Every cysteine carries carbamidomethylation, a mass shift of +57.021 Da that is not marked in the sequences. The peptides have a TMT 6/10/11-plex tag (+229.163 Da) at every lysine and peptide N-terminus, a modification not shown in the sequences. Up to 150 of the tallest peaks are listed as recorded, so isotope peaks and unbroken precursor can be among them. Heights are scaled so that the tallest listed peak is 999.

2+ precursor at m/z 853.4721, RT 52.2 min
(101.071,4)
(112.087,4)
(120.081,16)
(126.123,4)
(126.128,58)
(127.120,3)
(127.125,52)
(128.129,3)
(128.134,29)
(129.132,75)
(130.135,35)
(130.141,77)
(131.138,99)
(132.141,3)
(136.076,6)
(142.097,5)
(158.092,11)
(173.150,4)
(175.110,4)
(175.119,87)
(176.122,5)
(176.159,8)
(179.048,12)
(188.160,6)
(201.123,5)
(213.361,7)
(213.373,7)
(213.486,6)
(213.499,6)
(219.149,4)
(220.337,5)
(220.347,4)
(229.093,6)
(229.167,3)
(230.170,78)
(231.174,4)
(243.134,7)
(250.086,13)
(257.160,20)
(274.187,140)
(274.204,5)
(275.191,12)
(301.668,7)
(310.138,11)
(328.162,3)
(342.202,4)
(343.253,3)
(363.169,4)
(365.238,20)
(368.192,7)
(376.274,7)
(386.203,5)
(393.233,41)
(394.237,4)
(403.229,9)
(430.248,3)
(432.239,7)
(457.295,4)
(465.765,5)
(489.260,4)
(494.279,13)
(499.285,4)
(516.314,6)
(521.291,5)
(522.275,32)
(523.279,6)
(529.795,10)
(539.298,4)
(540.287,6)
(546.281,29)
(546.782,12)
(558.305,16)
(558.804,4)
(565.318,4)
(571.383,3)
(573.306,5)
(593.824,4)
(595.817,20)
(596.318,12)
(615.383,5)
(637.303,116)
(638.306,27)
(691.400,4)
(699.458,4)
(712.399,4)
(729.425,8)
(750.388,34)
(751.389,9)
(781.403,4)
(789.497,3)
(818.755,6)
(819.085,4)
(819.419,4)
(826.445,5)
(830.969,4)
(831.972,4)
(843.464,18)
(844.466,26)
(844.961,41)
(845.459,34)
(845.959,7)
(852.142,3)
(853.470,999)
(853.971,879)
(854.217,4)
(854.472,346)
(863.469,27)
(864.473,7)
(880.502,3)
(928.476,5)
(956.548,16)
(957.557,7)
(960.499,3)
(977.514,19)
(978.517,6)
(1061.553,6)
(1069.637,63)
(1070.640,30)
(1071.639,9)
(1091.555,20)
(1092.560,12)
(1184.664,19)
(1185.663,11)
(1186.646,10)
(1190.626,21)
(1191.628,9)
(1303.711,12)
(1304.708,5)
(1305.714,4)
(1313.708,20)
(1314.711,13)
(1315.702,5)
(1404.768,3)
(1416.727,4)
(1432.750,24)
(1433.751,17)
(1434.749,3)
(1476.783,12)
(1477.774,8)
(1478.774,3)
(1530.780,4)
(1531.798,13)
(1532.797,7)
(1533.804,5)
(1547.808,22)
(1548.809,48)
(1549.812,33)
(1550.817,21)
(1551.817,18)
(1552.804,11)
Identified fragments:
112.087  Imm-R-NH3
126.123  reporter
126.128  reporter
127.120  reporter
127.125  reporter
128.129  reporter
128.134  reporter
129.132  reporter
130.135  reporter
130.141  reporter
131.138  reporter
132.141  reporter iso1
136.076  Imm-Y
158.092  y1-NH3
175.119  y1
176.122  y1 iso1
229.093  NN internal
230.170  tag ion
231.174  tag ion iso1
243.134  LE internal
257.160  y2-NH3
274.187  y2
275.191  y2 iso1
328.162  NNV internal
342.202  DLL internal
365.238  a1
386.203  y3-NH3
393.233  b1
394.237  b1 iso1
403.229  y3
494.279  a2
499.285  y4-NH3
516.314  y4
522.275  b2
523.279  b2 iso1
615.383  y5
637.303  b3
638.306  b3 iso1
712.399  y6-NH3
729.425  y6
750.388  b4
751.389  b4 iso1
826.445  y7-NH3
843.464  y7
844.466  precursor-H2O++
844.961  precursor-NH3++
845.459  precursor-NH3++ iso1
845.959  precursor-NH3++ iso2
853.470  precursor++
853.971  precursor++ iso1
854.472  precursor++ iso2
863.469  b5
864.473  b5 iso1
956.548  y8
957.557  y8 iso1
977.514  b6
978.517  b6 iso1
1069.637  y9
1070.640  y9 iso1
1071.639  y9 iso2
1091.555  b7
1092.560  b7 iso1
1184.664  y10
1185.663  y10 iso1
1190.626  b8
1191.628  b8 iso1
1303.711  b9
1304.708  b9 iso1
1305.714  b9 iso2
1313.708  y11
1314.711  y11 iso1
1432.750  b10
1433.751  b10 iso1
1434.749  b10 iso2
Top hit: YEDLLNNVLEVR (confidence 0.99)
Modified residues: only the fixed ones; Molecular formula: C73[13C]4H125N18[15N]O24; Share of listed intensity explained: 87%; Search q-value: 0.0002; Measured neutral mass: 1704.930 Da; Order not fixed by the main ion series: none

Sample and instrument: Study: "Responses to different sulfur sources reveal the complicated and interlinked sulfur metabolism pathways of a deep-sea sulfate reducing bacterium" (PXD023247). Species sampled: Oceanidesulfovibrio marinus. Recorded for this sample: run type: fraction series; strain: CS1; material: cells. Proteins were proteolysed with trypsin. Spectra were acquired by HCD fragmentation; the instrument was Q Exactive Plus.